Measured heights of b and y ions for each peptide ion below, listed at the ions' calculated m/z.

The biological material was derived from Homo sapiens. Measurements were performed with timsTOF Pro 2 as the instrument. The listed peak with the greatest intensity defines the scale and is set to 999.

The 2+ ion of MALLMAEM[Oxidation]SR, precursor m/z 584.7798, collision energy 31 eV
316.169	262	b3
409.186	542	y3
429.253	550	b4
538.229	237	y4
609.266	999	y5
631.331	626	b6
740.307	940	y6
853.391	305	y7
966.475	533	y8
994.441	93	b9
1037.512	415	y9

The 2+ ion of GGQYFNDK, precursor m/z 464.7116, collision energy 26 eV
243.109	169	b3
262.140	104	y2
376.183	133	y3
406.172	76	b4
523.251	745	y4
553.241	79	b5
667.283	96	b6
686.314	999	y5
814.373	172	y6
871.394	82	y7

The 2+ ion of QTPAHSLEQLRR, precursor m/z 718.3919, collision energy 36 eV
327.166	999	b3
398.203	758	b4
622.294	518	b6
701.405	357	y5
735.378	482	b7
814.489	633	y6
1038.580	277	y8
1109.617	178	y9
1261.665	196	b11